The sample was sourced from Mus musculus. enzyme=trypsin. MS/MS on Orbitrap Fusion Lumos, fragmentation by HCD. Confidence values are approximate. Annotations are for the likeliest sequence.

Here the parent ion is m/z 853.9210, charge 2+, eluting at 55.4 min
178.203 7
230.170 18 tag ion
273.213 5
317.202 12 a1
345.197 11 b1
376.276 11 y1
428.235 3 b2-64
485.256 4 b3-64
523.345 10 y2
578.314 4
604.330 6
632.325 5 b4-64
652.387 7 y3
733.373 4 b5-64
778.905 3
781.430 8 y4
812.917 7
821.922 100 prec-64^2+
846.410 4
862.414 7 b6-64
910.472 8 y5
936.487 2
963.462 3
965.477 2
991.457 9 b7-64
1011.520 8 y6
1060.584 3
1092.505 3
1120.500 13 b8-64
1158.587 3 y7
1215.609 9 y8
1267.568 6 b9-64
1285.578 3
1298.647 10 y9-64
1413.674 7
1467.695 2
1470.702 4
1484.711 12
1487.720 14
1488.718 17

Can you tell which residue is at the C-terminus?
Residue: lysine (K).

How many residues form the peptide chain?
Residues: 10.

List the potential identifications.
(+229.16)-DM(+15.99)GFTEEEFK(+229.16) (confidence 99%)

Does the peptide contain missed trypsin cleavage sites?
No site was missed.

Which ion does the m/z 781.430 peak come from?
Peak at m/z 781.430, assigned y4: the last 4 residues (EEFK), charge 1+.

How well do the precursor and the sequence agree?
The mass error is 0.0 ppm, as the calculated m/z is 853.9210.

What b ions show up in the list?
b1.